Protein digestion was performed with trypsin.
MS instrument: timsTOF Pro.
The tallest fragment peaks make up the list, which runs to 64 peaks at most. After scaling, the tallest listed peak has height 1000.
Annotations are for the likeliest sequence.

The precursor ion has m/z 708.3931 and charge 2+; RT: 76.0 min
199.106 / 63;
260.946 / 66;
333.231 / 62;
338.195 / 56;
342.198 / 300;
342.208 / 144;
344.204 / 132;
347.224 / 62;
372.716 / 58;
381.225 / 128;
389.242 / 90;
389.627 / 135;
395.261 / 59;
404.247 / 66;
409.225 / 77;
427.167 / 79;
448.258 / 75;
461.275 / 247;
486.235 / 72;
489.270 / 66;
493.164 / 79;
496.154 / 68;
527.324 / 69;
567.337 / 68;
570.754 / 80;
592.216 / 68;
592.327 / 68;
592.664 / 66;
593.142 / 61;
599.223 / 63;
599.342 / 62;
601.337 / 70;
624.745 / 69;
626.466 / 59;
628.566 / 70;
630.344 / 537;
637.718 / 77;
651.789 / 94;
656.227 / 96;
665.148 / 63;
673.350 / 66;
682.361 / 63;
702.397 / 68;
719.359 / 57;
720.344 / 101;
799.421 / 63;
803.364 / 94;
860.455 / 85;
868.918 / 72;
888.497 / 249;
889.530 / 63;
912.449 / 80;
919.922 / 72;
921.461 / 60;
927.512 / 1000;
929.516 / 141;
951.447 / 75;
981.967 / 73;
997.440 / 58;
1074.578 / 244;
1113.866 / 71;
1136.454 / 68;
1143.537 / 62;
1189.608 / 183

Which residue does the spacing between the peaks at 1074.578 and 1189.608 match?
A difference of 115.030 is observed; it matches aspartate (D), residue mass 115.027.

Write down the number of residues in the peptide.
Its length is 13 residues.

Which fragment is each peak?
y3 +VTK = 347.224; y4 +G = 404.247; y6 +PE = 630.344; y9 +PSL = 927.512; y10 +F = 1074.578; y11 +D = 1189.608; b3 +ILD = 342.198; b4 +F = 489.270; b6 +PS = 673.350; a4 = 461.275

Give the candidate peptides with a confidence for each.
ILDFPSLPEGVTK
Match probability: 99%

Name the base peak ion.
m/z 927.512, ion y9, the last 9 residues (PSLPEGVTK), charge 1+.

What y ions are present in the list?
y3, y4, y6, y9, y10 and y11.

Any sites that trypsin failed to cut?
Missed sites: 0.